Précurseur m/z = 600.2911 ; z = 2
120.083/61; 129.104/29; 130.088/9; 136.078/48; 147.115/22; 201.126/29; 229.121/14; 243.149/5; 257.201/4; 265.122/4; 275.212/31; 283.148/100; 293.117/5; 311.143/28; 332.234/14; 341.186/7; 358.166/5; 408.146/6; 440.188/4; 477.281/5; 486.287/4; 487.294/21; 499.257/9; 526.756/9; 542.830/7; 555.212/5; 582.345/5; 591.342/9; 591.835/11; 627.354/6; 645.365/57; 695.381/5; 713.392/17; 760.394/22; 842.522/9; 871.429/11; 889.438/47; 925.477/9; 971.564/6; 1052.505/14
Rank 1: FYEDPTDGKK
Estimated confidence: confident, 99%
Modifications: none; Theoretical neutral mass: 1198.5506 Da; Backbone bonds with an ion: 7 of 9
Peak identities: 120.083 = Imm-F | 129.104 = y1-H2O+ | 130.088 = y1-NH3+ | 136.078 = Imm-Y | 147.115 = y1+ | 257.201 = y2-H2O+ | 265.122 = internal YE-CO | 275.212 = y2+ | 283.148 = a2+ | 293.117 = internal YE | 311.143 = b2+ | 332.234 = y3+ | 408.146 = internal YED | 440.188 = b3+ | 499.257 = internal PTDGK | 526.756 = y9++ | 555.212 = b4+ | 627.354 = y6-H2O+ | 645.365 = y6+ | 760.394 = y7+ | 871.429 = y8-H2O+ | 889.438 = y8+ | 1052.505 = y9+

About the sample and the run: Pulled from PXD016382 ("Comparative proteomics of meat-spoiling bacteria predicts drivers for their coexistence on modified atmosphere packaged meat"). Sample conditions: material: bacterial cells; medium: meat simulation medium; time: exponential growth phase. The protein sample was treated with trypsin for digestion. MS instrument: Q Exactive HF-X | fragmentation: HCD.